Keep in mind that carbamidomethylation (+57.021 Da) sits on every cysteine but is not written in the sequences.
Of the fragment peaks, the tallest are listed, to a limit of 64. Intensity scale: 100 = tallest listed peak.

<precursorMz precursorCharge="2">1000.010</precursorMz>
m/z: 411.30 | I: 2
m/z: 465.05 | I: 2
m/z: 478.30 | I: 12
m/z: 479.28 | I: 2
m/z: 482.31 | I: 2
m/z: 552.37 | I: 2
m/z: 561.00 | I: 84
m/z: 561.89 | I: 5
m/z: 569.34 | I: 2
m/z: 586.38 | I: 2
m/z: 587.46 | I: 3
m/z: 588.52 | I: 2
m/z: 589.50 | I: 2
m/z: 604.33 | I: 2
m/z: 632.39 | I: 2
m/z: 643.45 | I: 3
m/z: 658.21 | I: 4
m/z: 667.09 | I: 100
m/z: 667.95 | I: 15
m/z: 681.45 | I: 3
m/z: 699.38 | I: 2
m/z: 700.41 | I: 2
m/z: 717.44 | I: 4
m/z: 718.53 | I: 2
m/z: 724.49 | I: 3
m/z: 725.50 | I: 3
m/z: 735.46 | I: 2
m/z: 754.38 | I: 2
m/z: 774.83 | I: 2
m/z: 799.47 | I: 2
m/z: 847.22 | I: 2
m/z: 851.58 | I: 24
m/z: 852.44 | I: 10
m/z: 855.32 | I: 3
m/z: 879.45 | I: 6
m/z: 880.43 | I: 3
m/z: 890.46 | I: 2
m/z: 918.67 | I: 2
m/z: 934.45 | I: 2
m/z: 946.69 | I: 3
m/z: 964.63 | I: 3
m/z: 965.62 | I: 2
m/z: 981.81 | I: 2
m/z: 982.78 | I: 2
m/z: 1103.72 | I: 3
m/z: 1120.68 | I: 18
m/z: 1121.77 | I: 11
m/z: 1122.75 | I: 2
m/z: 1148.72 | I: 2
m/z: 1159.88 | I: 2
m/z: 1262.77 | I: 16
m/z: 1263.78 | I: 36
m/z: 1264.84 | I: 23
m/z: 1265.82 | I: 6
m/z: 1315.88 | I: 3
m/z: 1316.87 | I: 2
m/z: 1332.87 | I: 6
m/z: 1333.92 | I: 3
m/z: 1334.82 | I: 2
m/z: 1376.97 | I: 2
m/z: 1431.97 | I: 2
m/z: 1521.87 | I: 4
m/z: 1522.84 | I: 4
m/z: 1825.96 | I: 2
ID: YGAFIDPDLRPFEGVFR - high
Chemical formula: C95H135N23O25 | Organism: Trypanosoma brucei | Measured neutral mass: 1998.005 Da
Matched peaks:
* 478.30 = y4
* 479.28 = y4 13C
* 552.37 = b5
* 561.00 = y9++
* 667.09 = y11++
* 724.49 = y12++
* 851.58 = y7
* 852.44 = y7 13C
* 879.45 = b8
* 880.43 = b8 13C
* 964.63 = a9
* 1103.72 = y9-NH3
* 1120.68 = y9
* 1121.77 = y9 13C
* 1148.72 = b10
* 1315.88 = y11-NH3
* 1316.87 = y11-NH3 13C
* 1332.87 = y11
* 1333.92 = y11 13C
* 1521.87 = b13
* 1522.84 = b13 13C

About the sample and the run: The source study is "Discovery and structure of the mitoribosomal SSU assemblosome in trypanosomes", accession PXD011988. Species: Trypanosoma brucei brucei TREU927. Protein cleavage by trypsin. Acquired on LTQ Orbitrap Elite. Low-resolution MS/MS; allow 0.5 m/z on fragment masses.